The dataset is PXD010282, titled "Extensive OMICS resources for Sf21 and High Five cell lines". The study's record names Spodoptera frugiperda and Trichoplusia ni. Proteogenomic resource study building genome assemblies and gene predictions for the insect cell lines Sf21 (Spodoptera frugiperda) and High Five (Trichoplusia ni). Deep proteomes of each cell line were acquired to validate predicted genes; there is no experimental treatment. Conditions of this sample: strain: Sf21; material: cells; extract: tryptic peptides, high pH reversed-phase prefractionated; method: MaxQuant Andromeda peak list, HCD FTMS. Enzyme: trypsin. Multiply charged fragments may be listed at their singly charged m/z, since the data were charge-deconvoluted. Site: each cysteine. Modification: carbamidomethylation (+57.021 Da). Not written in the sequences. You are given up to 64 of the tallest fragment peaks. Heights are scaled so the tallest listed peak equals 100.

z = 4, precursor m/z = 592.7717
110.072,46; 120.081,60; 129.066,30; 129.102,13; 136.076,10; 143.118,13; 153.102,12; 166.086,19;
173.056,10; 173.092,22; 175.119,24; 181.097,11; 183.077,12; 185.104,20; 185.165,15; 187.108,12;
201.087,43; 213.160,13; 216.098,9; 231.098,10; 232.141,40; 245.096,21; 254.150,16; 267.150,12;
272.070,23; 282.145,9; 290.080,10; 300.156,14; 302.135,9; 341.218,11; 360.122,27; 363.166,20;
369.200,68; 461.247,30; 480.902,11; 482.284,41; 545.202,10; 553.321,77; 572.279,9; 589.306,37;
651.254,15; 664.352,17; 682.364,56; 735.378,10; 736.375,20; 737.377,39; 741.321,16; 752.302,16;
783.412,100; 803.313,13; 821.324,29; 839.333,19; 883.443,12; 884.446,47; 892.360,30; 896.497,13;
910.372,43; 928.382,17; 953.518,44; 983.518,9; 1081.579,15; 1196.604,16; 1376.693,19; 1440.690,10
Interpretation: ECLEHTSAPM[Oxidation]DGAGLTEALHGR
ID confidence: 99%
PTMs: oxidation on M10; Formula: C96H154N30O36S2; Mass error: -0.3 ppm
Annotation: 110.072 imm. H, 129.066 internal GA, 173.056 internal DG, 173.092 internal EA-CO, 175.119 y1+, 183.077 internal EA-H2O, 185.104 y3++, 201.087 internal EA, 231.098 internal TE, 232.141 y2+, 245.096 internal PM[Oxidation], 272.070 b2-H2O+, 290.080 b2+, 302.135 internal TEA, 360.122 internal PM[Oxidation]D, 369.200 y3+, 480.902 y14+++, 482.284 y4+, 545.202 internal PM[Oxidation]DGAG, 553.321 y5+, 651.254 b5-H2O+, 664.352 y6-H2O+, 682.364 y6+, 752.302 b6-H2O+, 783.412 y7+, 839.333 b7-H2O+, 896.497 y8+, 910.372 b8-H2O+, 928.382 b8+, 953.518 y9+, 1081.579 y11+, 1196.604 y12+, 1376.693 y14-CH4SO+, 1440.690 y14+